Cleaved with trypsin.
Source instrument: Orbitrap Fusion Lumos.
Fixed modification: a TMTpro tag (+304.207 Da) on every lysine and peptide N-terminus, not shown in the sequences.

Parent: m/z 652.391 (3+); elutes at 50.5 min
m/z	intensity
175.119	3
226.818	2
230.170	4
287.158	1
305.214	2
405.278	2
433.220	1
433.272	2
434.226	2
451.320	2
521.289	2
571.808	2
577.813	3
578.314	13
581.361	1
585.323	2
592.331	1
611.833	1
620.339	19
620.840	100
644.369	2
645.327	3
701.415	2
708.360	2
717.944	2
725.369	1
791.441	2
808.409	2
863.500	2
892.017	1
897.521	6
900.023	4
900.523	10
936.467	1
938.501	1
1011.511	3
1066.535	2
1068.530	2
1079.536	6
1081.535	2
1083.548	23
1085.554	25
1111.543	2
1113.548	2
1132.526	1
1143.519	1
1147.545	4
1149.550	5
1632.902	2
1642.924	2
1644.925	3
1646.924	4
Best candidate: TDKTSLSYK
P(correct): 90%
Modified residues: only the fixed ones
Calculated monoisotopic mass: 1954.1557 Da
Explained intensity: 3%
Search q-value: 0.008
Measured neutral mass: 1954.151 Da
Peaks accounted for: y1 = 451.320; y3 = 701.415; whole tag = 305.214; b2 = 521.289; y7^2 = 717.944